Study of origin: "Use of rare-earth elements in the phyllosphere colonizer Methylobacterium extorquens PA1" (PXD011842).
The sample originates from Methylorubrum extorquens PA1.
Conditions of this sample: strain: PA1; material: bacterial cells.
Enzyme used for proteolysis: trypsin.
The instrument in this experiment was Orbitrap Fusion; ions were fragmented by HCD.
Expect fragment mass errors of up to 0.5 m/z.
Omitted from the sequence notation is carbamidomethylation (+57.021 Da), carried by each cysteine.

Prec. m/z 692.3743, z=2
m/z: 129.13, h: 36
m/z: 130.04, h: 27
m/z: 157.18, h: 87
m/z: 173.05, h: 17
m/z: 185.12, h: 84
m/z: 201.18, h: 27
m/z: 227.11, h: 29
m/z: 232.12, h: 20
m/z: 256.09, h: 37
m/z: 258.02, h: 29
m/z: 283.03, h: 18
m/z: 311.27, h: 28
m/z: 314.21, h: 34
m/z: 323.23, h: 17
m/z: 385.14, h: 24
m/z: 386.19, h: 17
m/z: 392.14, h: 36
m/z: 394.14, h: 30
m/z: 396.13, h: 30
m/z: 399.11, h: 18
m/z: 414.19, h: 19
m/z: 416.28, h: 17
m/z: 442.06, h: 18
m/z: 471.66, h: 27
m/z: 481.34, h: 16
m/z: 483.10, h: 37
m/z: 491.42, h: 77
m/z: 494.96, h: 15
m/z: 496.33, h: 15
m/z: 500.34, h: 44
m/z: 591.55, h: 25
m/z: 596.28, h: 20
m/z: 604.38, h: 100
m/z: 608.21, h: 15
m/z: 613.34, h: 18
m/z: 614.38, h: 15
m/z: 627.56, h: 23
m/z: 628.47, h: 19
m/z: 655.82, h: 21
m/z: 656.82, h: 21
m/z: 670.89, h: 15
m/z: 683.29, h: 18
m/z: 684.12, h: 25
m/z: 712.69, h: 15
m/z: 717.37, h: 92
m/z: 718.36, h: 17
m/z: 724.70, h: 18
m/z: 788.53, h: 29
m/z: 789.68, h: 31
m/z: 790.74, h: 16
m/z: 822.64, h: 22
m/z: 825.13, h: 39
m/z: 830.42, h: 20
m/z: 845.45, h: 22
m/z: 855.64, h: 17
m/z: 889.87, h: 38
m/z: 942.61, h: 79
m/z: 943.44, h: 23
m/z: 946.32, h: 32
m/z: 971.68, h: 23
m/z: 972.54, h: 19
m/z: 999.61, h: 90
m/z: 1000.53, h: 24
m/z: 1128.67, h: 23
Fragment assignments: y5+ (604.38); y6+ (717.37); y10+ (999.61); a2+ or y1-H2O+ (157.18); b2+ (185.12); y9+ (942.61); y4+ (491.42); y10++ (500.34); b3+ (256.09); y3+ (392.14); y7+ (788.53); y10+ iso1 (1000.53); b4+ (385.14); y11+ (1128.67); y9+ iso1 (943.44); y8+ (845.45); y2+ (232.12); b7+ (596.28); a5+ (414.19); b5+ (442.06); precursor-H2O++ (683.29); y6+ iso1 (718.36)
Candidates:
1) ALAEGPGAIIVCGR, 99%
Formula: C59H102N18O18S | Monoisotopic mass: 1382.7340 Da | Explained intensity: 50% | Backbone bonds with an ion: 11 of 13 | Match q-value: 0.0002 | From protein: tRNA (guanine-N(1)-)-methyltransferase (trmD, B7KZ61) | Residues: 112-125 | Protein's organism: Methylorubrum extorquens | Residues the ladder does not order: A1-L2, G13-R14